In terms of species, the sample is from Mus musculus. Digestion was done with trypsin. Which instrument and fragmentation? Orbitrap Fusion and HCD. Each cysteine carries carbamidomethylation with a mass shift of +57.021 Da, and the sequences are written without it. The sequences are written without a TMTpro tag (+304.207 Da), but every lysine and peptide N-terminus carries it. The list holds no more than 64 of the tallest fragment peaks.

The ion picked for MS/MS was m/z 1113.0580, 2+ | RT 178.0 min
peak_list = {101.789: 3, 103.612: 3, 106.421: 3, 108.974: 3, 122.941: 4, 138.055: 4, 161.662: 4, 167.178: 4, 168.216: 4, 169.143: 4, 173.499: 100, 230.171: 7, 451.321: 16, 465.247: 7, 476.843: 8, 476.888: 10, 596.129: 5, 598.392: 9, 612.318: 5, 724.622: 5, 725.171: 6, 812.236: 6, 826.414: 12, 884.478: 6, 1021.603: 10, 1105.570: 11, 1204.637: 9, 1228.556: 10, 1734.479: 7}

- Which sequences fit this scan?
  {"CFVDGSEEIGNDFK": "99%"}

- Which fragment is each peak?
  [(451.321, "y1"), (465.247, "b1"), (598.392, "y2"), (612.318, "b2"), (826.414, "b4"), (884.478, "y5"), (1228.556, "b8")]

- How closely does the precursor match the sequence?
  Calculated m/z 1113.0556 implies an error of +2.1 ppm.

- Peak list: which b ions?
  b1, b2, b4 and b8.